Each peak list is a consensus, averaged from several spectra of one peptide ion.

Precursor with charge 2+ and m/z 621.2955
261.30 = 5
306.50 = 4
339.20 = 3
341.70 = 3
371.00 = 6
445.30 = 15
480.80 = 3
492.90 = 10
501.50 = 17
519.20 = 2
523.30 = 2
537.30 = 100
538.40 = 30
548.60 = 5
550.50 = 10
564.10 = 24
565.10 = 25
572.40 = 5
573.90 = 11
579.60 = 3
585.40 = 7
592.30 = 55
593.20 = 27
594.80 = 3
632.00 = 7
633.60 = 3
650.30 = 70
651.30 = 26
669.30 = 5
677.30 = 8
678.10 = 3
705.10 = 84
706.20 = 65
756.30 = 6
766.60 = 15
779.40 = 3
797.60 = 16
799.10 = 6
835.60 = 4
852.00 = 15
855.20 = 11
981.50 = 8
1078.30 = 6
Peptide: Q(pyro)EFGFIFENK
Probability correct: 99%
Calculated mass: 1240.5764 Da | Explained intensity: 65% | Backbone bonds with an ion: 5 of 9 | Taxon: Schizosaccharomyces pombe
Annotated peaks: 537.30 y4; 705.10 b6; 650.30 y5; 592.30 b5; 538.40 y4 13C; 593.20 b5 13C; 651.30 y5 13C; 501.50 y8^2+; 797.60 y6; 445.30 b4; 981.50 b8; 677.30 a6; 371.00 b3-NH3; 261.30 y2; 835.60 b7-NH3; 779.40 y6-H2O; 519.20 y4-H2O

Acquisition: The sample was prepared from Schizosaccharomyces pombe. Dissociation method: CID. Fragments were measured at unit resolution, so match them within 0.5 m/z.